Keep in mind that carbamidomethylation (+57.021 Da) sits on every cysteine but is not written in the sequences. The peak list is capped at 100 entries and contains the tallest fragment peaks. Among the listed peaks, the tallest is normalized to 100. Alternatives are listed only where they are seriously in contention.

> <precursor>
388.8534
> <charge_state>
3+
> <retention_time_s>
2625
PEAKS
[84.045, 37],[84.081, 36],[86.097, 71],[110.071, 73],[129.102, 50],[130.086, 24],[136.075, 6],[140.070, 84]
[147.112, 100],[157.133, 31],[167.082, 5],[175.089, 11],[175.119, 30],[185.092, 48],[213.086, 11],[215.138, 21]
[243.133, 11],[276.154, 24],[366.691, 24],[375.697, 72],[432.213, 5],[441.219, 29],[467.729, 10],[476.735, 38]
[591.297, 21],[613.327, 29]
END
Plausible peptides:
* [-17.0265]-QTAMHSELHK, probability 0.99
PTMs: cyclisation to pyroglutamate on the N-terminus | Theoretical neutral mass: 1163.5393 Da | Mass error: -0.8 ppm | Matched intensity: 77% | Bond coverage: 5 of 9 | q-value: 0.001 | Protein: Glyceraldehyde-3-phosphate dehydrogenase (gapB, Q88KZ0) | Protein positions: 409-418 | Protein's organism: Pseudomonas putida | Residues the ladder does not order: Q1-T2, S6-H9
Peak assignments:
* 147.112 = y1
* 110.071 = imm H
* 375.697 = y6 2+
* 86.097 = imm L/I
* 129.102 = y1-H2O
* 185.092 = a2
* 476.735 = y8 2+
* 84.045 = a1
* 84.081 = imm K-NH3
* 441.219 = y7 2+
* 613.327 = y5
* 130.086 = y1-NH3
* 366.691 = y6-H2O 2+
* 215.138 = int EL-CO
* 243.133 = int EL
* 213.086 = b2
* 467.729 = y8-H2O 2+
* 432.213 = y7-H2O 2+

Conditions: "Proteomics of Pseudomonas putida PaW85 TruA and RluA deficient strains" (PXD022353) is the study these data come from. In terms of species, the sample is from Pseudomonas putida KT2440. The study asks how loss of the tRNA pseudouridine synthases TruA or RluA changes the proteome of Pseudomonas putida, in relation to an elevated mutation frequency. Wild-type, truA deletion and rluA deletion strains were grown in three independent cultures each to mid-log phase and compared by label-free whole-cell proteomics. Experimental condition: strain: PaW85 (KT2440 isogenic); material: whole cells; genotype: wild type; medium: M9 glucose + casamino acids; time: mid-log phase. Cleaved with trypsin. The instrument was LTQ Orbitrap XL.